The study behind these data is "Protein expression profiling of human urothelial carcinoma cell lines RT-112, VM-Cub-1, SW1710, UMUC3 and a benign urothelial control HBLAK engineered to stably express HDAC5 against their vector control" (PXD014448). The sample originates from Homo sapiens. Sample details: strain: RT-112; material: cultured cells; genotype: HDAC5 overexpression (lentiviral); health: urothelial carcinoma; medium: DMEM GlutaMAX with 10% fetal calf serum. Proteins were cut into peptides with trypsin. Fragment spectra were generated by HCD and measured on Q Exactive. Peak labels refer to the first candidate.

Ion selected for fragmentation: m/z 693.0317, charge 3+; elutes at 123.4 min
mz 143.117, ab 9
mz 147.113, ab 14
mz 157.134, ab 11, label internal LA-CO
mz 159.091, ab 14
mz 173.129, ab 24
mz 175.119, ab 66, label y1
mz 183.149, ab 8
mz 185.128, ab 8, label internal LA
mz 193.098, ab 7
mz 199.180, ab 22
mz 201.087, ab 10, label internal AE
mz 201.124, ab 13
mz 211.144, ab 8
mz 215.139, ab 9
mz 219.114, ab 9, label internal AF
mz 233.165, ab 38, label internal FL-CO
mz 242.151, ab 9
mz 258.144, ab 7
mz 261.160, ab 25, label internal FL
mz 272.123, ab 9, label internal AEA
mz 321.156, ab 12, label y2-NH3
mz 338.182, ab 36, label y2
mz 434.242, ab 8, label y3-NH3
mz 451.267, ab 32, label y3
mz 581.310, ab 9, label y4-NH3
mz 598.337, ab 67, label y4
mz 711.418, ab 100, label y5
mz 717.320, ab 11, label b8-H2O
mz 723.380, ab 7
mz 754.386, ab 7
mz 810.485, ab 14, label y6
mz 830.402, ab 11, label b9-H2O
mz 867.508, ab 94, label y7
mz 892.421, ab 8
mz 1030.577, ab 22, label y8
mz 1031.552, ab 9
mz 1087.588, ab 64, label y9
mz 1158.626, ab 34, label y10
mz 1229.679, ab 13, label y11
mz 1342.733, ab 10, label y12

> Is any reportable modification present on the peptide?
None.

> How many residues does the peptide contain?
Peptide length = 20 residues.

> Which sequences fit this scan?
GATSAEAFLAAGYGVLFLYR
Chance of being right: 99%

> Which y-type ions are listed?
y1, y2, y3, y4, y5, y6, y7, y8, y9, y10, y11 and y12.